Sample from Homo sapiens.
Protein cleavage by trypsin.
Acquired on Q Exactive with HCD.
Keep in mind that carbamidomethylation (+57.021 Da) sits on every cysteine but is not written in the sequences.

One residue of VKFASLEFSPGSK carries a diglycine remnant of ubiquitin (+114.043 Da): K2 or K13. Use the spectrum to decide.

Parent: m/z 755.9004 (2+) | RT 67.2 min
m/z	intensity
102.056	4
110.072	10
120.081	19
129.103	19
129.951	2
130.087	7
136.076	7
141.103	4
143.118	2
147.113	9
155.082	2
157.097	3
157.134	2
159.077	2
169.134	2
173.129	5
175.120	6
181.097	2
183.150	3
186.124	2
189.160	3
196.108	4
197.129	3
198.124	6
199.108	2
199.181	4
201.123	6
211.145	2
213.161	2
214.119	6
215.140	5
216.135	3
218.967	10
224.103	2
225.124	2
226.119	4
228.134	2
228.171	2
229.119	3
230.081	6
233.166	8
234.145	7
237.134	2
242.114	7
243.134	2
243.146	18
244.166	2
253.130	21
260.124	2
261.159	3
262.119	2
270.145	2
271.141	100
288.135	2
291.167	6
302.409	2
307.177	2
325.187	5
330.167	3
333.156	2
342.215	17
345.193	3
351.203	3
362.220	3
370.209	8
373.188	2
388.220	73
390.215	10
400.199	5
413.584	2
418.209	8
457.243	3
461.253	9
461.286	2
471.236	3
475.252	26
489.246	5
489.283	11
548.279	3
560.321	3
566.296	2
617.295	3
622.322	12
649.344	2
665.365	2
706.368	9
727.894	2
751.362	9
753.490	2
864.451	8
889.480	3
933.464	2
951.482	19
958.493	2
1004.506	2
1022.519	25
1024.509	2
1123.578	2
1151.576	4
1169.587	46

K2, not K13, is consistent with y5 at 475.252, y10 at 1022.519 and y11 at 1169.587. It sits on K2: VK[+114.0429]FASLEFSPGSK.

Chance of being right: 99%
What each peak is:
y1: 147.11
y2: 234.15
y3: 291.17
y4: 388.22
y5: 475.25
y6: 622.32
y7: 751.36
y8: 864.45
y9: 951.48
y10: 1022.52
y11: 1169.59
y12^2: 706.37
b2: 342.22
b3: 489.28
b4: 560.32
b7: 889.48
b9: 1123.58
y1-18: 129.10
y1-17: 130.09
y2-18: 216.14
y4-18: 370.21
y5-18: 457.24
y9-18: 933.46
y10-18: 1004.51
y11-18: 1151.58
b2-17: 325.19
a3: 461.29
int. PG: 155.08
int. AS: 159.08
int. SL-28: 173.13
int. SL: 201.12
int. LE-28: 215.14
int. SPG-18: 224.10
int. LE-18: 225.12
int. SPG: 242.11
int. LE: 243.13
int. SLE: 330.17
int. K[+114.0429]F-28: 362.22
int. K[+114.0429]F: 390.22
int. K[+114.0429]FA: 461.25
imm. E: 102.06
imm. F: 120.08